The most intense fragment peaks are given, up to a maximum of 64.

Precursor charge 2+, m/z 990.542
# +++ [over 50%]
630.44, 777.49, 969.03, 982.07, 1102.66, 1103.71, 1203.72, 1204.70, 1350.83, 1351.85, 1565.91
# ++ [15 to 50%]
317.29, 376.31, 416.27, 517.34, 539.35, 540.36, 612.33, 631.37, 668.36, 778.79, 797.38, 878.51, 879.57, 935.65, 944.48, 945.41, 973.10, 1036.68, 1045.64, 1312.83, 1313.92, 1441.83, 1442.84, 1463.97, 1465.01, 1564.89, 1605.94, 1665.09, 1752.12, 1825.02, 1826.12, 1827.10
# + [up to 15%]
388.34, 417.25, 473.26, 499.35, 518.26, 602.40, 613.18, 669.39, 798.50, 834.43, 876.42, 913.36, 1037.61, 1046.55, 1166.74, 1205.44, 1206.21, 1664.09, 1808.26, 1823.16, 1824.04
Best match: [+229.1629]-SVTLFTGTFEEYK[+229.1629] (prob. 99%)
PTMs: a TMT 6/10/11-plex tag on the N-terminus and a TMT 6/10/11-plex tag on K13; Cleavages seen: 12 of 12; Protein: ABC transporter F family member 3 (PAPYR_3759, A0ABQ8UMK5); Position in protein: 732-744; Neutral mass: 1979.069 Da; Stretches of unproven order: none
Peak assignments:
mz,ion
317.29,b1
376.31,y1
388.34,a2
416.27,b2
417.25,b2 13C
499.35,b3-H2O
517.34,b3
518.26,b3 13C
539.35,y2
540.36,y2 13C
602.40,a4 or y8^2
612.33,b4-H2O
613.18,b4-H2O 13C
630.44,b4
631.37,b4 13C
668.36,y3
669.39,y3 13C
777.49,b5
797.38,y4
798.50,y4 13C
878.51,b6
935.65,b7
944.48,y5
945.41,y5 13C
1036.68,b8
1037.61,b8 13C
1045.64,y6
1046.55,y6 13C
1102.66,y7
1203.72,y8
1312.83,b10
1350.83,y9
1441.83,b11
1564.89,y11

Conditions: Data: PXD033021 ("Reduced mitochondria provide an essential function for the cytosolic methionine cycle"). Material from Paratrimastix pyriformis was analysed. The sample: material: cells; tmt channels: differential centrifugation subcellular fractions (LOPIT). enzyme=trypsin. Which instrument and fragmentation? Orbitrap Fusion and CID. MS2 resolution: low (0.5 m/z tolerance).